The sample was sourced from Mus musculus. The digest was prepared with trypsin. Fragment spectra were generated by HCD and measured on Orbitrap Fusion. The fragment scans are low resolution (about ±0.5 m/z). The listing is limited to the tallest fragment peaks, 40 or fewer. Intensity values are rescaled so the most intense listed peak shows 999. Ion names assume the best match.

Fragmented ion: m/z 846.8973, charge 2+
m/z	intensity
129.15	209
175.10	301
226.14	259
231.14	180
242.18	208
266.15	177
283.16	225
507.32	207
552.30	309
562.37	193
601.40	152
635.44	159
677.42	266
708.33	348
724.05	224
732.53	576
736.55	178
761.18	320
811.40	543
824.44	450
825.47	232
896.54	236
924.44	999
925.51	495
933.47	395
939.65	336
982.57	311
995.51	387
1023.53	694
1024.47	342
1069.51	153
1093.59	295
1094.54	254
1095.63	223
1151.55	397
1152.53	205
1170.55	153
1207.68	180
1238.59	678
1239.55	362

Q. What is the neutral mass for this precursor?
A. That works out to 1691.780 Da: (m/z − 1.00728) × 2.

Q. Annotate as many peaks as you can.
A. 175.10 -> y1, 552.30 -> y4, 708.33 -> y6, 811.40 -> y7, 924.44 -> y8, 1023.53 -> y9, 1151.55 -> y10, 1238.59 -> y11, 732.53 -> y13 2+, 761.18 -> y14 2+, 925.51 -> y8 M+1, 1024.47 -> y9 M+1, 1152.53 -> y10 M+1, 1239.55 -> y11 M+1

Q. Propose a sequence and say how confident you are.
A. TAGPQSQVLCGVMMDR, 0.99